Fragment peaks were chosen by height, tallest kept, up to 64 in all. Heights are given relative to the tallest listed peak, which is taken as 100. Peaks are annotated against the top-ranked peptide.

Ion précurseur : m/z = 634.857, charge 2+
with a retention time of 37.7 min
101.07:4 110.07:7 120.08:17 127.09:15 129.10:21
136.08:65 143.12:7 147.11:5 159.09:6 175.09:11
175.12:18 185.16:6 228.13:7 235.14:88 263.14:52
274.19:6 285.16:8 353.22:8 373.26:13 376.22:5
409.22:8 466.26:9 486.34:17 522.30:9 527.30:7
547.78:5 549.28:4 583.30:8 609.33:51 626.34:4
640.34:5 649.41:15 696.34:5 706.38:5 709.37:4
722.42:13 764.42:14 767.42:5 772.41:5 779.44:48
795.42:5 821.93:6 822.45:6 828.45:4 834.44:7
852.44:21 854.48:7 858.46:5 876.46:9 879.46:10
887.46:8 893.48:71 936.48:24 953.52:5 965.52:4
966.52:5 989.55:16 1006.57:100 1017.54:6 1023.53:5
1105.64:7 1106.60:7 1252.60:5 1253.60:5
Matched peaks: 175.12 = y(1) +R, 409.22 = y(3) +SF, 522.30 = y(4) +L, 609.33 = y(5) +S, 722.42 = y(6) +I, 779.44 = y(7) +G, 893.48 = y(8) +N, 1006.57 = y(9) +L, 1105.64 = y(10) +V, 263.14 = b(2) +YV, 376.22 = b(3) +L, 876.46 = y(8)-NH3, 989.55 = y(9)-NH3, 235.14 = a(2), 626.34 = precursor-NH3++, 228.13 = int LN, 285.16 = int LNG, 120.08 = imm(F), 136.08 = imm(Y)
Peptide matches:
1. YVLNGISLSFR (99%)
PTMs: none
Chemical formula: C59H93N15O16
Calculated monoisotopic mass: 1267.6925 Da
Intensity explained: 62%
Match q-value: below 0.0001
Taxon: Akkermansia muciniphila
Observed mass: 1267.699 Da
Stretches of unproven order: S9-F10
Another precursor seems to contribute: SGTFRFVGLGDDYLVVR, charge 3, m/z 634.34; its peaks: 274.19 = y(2), 373.26 = y(3), 486.34 = y(4), 549.28 = b(5), 649.41 = y(5), 696.34 = b(6), 795.42 = b(7), 852.44 = b(8), 879.46 = y(7), 936.48 = y(8), 965.52 = b(9), 1252.60 = b(12)

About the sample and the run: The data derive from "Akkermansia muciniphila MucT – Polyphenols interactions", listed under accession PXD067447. Sampled organism(s): Akkermansia muciniphila ATCC BAA-835. Sample conditions: strain: MucT (ATCC BAA-835); material: cells; medium: basal medium; treatment: vehicle control; time: 21 h. The proteins had been digested by trypsin. Which instrument and fragmentation? Orbitrap Exploris 480 and HCD.